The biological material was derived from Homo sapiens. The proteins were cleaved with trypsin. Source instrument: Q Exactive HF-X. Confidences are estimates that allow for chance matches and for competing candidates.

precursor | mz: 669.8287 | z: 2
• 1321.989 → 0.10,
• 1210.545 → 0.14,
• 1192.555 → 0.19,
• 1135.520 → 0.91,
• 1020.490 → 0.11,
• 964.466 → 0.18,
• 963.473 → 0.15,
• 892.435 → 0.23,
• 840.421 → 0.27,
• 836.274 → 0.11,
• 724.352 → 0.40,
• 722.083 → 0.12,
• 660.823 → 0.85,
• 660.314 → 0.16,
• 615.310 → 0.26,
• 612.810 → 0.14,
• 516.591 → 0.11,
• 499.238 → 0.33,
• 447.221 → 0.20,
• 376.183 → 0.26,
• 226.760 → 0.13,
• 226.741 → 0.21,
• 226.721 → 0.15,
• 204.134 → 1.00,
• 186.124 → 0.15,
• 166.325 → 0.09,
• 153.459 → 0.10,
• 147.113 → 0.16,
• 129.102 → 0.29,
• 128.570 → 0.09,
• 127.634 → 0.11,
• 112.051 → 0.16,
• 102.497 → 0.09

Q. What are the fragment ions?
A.
147.113 y1
204.134 y2
376.183 y4
447.221 y5
615.310 y7
840.421 y10
612.810 y15²⁺
499.238 b7
724.352 b10
892.435 b12
963.473 b13
1020.490 b14
1135.520 b15
1192.555 b16
129.102 y1-H2O
186.124 y2-H2O
660.823 parent-H2O²⁺

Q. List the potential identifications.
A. GGGGGGRPGAPAAGDGK
Chance of being right: 99%

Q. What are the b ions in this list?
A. b7, b10, b12, b13, b14, b15 and b16.